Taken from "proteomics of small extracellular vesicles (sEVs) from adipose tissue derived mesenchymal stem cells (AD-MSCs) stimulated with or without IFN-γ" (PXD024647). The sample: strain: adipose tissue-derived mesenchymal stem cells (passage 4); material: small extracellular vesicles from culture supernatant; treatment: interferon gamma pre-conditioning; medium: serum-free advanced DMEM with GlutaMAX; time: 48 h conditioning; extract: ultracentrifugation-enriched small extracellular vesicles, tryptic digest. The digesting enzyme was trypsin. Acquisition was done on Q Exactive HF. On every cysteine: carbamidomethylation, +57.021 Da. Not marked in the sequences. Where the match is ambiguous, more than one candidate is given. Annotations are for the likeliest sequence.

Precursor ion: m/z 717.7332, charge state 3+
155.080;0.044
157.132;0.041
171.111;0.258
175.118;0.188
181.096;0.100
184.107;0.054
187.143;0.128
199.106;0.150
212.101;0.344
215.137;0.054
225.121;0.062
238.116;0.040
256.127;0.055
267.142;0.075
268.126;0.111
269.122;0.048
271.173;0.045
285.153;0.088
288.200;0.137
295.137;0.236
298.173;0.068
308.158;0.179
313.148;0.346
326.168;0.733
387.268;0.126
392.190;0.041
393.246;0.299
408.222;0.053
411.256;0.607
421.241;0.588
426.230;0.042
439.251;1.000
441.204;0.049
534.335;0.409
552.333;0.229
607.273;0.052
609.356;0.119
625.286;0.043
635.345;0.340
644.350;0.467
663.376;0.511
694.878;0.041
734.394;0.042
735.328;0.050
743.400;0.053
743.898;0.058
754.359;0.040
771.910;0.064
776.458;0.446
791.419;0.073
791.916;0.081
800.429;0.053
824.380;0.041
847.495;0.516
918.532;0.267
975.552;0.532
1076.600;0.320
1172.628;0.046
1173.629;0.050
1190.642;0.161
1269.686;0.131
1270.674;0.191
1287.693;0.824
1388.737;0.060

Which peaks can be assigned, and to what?
175.118: y1, 288.200: y2, 387.268: y3, 534.335: y4, 663.376: y5, 776.458: y6, 847.495: y7, 918.532: y8, 975.552: y9, 1076.600: y10, 1190.642: y11, 1287.693: y12, 644.350: y12^2+, 1388.737: y13, 694.878: y13^2+, 743.400: y14^2+, 771.910: y15^2+, 225.121: b2, 326.168: b3, 439.251: b4, 552.333: b5, 609.356: b6, 271.173: y2-17, 1172.628: y11-18, 1269.686: y12-18, 1270.674: y12-17, 635.345: y12-18^2+, 734.394: y14-18^2+, 791.419: y16-18^2+, 308.158: b3-18, 421.241: b4-18, 298.173: a3, 411.256: a4, 155.080: GP internal, 171.111: LG internal, 181.096: PT-18 internal, 184.107: PN-28 internal, 187.143: LT-28 internal, 199.106: PT internal, 212.101: PN internal, 215.137: LT internal, 238.116: GPT-18 internal, 256.127: GPT internal, 295.137: TPN-18 internal, 313.148: TPN internal, 441.204: PNTGA internal, 743.898: y14^2+ isotope, 791.916: y16-18^2+ isotope, 1173.629: y11-18 isotope

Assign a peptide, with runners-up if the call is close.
{"(pyro)-QLTLLGGPTPNTGAALEFVLR": 0.99}

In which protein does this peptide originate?
Collagen alpha-3(VI) chain (COL6A3, P12111), residues 1097 to 1117.

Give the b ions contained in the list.
b2, b3, b4, b5 and b6.